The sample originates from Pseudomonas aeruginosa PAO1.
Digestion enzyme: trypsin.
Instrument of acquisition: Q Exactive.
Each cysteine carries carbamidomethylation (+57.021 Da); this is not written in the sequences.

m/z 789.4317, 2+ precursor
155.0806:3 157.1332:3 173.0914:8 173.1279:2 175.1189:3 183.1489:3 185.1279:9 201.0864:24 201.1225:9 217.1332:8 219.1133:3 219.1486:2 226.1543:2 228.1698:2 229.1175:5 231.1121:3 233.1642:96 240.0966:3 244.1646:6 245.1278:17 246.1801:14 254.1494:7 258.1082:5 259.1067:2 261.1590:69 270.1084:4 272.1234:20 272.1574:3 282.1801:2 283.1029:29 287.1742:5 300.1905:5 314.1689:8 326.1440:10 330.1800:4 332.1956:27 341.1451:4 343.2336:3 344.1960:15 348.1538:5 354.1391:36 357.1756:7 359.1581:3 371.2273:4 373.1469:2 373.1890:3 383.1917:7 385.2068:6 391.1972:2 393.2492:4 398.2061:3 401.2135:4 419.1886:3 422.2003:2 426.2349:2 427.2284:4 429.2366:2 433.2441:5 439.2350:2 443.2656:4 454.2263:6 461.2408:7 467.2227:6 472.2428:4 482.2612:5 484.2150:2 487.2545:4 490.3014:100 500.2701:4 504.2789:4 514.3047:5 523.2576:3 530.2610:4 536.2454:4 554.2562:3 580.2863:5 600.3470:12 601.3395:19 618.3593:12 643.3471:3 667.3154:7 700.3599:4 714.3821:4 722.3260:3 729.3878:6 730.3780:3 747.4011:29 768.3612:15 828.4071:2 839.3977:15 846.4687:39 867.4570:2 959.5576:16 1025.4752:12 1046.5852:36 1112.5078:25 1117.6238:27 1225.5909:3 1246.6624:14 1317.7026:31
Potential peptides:
1) FLAEASLVEQPFVK - secure
PTMs: none | Precursor mass error: -0.8 ppm | Explained intensity: 69% | Bonds covered: 11 of 13 | Protein: Elongation factor Ts (tsf, O82851) | Protein positions: 227-240 | Neutral mass: 1576.849 Da | Order not shown by the fragments: F1-L2, V13-K14
Peak annotations: 157.13 = int(LA-CO), 173.09 = int(AE-CO), 173.13 = int(SL-CO), 185.13 = int(LA), 201.09 = int(AE), 201.12 = int(SL), 217.13 = int(PF-CO), 228.17 = y2-H2O, 229.12 = int(VE), 233.16 = a2, 240.10 = int(EQ-H2O), 245.13 = int(PF), 246.18 = y2, 254.15 = int(ASL-H2O), 258.11 = int(EQ), 261.16 = b2, 272.12 = int(AEA), 272.16 = int(ASL), 282.18 = int(SLV-H2O), 300.19 = int(SLV), 314.17 = int(LAE), 332.20 = b3, 344.20 = int(PFV), 357.18 = int(VEQ), 359.16 = int(AEAS), 371.23 = int(ASLV), 373.19 = int(QPF), 385.21 = int(LAEA), 393.25 = y3, 429.24 = int(SLVE), 433.24 = a4, 454.23 = int(VEQP), 461.24 = b4, 490.30 = y4, 618.36 = y5, 714.38 = b7-H2O, 729.39 = y6-H2O, 730.38 = y6-NH3, 747.40 = y6, 846.47 = y7, 959.56 = y8, 1046.59 = y9, 1117.62 = y10, 1246.66 = y11, 1317.70 = y12